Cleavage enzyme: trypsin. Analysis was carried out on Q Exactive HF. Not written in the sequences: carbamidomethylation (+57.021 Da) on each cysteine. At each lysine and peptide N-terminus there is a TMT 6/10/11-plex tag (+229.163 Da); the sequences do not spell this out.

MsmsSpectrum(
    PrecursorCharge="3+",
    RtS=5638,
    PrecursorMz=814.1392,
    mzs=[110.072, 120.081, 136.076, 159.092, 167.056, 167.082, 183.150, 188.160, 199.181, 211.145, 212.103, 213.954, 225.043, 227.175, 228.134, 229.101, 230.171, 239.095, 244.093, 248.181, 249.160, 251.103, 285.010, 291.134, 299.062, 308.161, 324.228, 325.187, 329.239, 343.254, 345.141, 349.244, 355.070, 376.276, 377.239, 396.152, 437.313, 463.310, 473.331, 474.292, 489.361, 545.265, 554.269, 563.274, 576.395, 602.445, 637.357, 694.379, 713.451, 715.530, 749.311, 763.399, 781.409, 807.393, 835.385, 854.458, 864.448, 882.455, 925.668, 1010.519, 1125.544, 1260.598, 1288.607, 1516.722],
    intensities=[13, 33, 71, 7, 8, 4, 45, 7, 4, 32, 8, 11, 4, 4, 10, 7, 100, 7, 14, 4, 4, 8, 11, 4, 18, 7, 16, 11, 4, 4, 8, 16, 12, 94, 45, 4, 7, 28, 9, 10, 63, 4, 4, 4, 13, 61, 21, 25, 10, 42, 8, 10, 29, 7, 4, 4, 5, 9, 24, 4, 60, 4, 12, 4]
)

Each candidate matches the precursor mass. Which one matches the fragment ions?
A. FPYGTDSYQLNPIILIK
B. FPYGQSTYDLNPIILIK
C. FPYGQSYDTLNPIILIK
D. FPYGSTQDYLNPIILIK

It's D: FPYGSTQDYLNPIILIK. b and y ion matches: 10 for A, 11 for B, 10 for C and 14 for D.

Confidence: 0.99
What each peak is: 120.081 [immonium F]; 136.076 [immonium Y]; 183.150 [int(PI-CO)]; 199.181 [int(II-CO)]; 211.145 [int(PI)]; 212.103 [int(NP)]; 227.175 [int(II)]; 228.134 [int(LN)]; 230.171 [whole tag]; 244.093 [int(QD)]; 324.228 [int(PII)]; 325.187 [int(LNP)]; 345.141 [int(TQD)]; 349.244 [a1]; 376.276 [y1]; 377.239 [b1]; 437.313 [int(PIIL)]; 474.292 [b2]; 489.361 [y2]; 602.445 [y3]; 637.357 [b3]; 694.379 [b4]; 715.530 [y4]; 763.399 [b5-H2O]; 781.409 [b5]; 854.458 [a6]; 864.448 [b6-H2O]; 882.455 [b6]; 925.668 [y6]; 1010.519 [b7]; 1125.544 [b8]; 1288.607 [b9]